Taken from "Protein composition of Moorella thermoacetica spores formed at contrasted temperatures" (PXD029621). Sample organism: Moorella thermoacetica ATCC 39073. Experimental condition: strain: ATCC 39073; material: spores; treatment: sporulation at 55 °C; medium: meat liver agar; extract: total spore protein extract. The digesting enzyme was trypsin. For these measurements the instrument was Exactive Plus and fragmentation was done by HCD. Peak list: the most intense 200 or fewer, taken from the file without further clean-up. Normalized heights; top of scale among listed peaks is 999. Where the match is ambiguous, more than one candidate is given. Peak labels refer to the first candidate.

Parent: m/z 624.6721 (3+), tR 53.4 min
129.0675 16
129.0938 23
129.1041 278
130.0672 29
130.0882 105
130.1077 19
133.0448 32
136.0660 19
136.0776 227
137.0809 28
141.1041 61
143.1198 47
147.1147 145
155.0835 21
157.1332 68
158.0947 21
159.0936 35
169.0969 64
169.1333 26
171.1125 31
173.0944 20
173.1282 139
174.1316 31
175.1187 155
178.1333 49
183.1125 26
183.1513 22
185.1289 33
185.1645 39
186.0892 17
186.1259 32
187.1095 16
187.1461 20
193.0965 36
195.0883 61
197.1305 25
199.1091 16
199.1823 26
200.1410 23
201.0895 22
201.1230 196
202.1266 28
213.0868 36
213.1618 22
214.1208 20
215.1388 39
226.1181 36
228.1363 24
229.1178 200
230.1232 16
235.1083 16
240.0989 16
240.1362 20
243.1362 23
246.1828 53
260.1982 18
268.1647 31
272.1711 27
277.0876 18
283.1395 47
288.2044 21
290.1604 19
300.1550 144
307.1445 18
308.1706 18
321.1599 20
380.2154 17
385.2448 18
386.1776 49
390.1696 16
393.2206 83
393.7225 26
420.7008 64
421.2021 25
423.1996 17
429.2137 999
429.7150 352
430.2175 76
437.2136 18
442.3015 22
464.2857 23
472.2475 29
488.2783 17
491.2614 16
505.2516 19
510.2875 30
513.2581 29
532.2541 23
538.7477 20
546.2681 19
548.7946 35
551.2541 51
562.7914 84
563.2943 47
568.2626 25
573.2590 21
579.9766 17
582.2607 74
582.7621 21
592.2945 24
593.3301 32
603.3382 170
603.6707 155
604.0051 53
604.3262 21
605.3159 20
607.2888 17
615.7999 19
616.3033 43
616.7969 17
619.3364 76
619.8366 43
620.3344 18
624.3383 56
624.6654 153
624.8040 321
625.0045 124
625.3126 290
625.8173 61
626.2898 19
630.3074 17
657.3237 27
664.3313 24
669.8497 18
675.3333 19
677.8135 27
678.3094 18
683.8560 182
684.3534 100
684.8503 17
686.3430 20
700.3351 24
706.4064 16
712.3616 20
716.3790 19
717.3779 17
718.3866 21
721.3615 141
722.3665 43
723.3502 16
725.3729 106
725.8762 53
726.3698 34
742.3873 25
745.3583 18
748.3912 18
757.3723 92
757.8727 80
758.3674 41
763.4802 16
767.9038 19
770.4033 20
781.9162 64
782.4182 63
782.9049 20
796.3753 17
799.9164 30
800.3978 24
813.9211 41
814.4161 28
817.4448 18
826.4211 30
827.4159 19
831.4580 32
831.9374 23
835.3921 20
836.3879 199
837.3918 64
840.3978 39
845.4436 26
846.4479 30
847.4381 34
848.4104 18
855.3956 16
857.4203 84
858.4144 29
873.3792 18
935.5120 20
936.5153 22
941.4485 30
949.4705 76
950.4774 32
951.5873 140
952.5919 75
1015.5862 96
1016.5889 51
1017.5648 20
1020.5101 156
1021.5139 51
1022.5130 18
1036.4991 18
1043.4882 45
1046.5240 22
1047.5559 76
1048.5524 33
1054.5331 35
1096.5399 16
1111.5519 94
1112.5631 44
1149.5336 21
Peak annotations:
* 130.09 = y1-NH3
* 136.08 = b2 2+
* 147.11 = y1
* 246.18 = y2
* 268.16 = internal-PAV
* 386.18 = b3
* 390.17 = internal-LEM(ox)
* 420.70 = b7-NH3 2+
* 421.20 = b7-NH3 2+ isotope
* 429.21 = b7 2+
* 429.72 = b7 2+ isotope
* 430.22 = b7 2+ 2nd isotope
* 442.30 = y4-CH4SO
* 472.25 = internal-DRTV
* 510.29 = internal-PAVLE
* 513.26 = b9 2+
* 562.79 = b10 2+
* 563.29 = b10 2+ isotope
* 603.34 = precursor-CH4SO 3+
* 603.67 = precursor-CH4SO 3+ isotope
* 604.01 = precursor-CH4SO 3+ 2nd isotope
* 619.34 = b11 2+
* 619.84 = b11 2+ isotope
* 620.33 = b11 2+ 2nd isotope
* 626.29 = b5-NH3
* 657.32 = internal-PAVLEM(ox)
* 675.33 = b12-NH3 2+
* 683.86 = b12 2+
* 684.35 = b12 2+ isotope
* 684.85 = b12 2+ 2nd isotope
* 725.37 = b6-NH3
* 726.37 = b6-NH3 isotope
* 742.39 = b6
* 757.37 = b13 2+
* 757.87 = b13 2+ isotope
* 758.37 = b13 2+ 2nd isotope
* 813.92 = b14 2+
* 814.42 = b14 2+ isotope
* 840.40 = b7-NH3
* 857.42 = b7
* 951.59 = y9-CH4SO
* 952.59 = y9-CH4SO isotope
* 1015.59 = y9
* 1016.59 = y9 isotope
Candidate: NRDRTVDPAVLEM(ox)LVK, 99%
PTMs: oxidation on M13
Formula: C79H138N24O26S
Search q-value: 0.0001
Observed mass: 1870.994 Da
Order taken from the database: N1-R2, R4-V6, P8-A9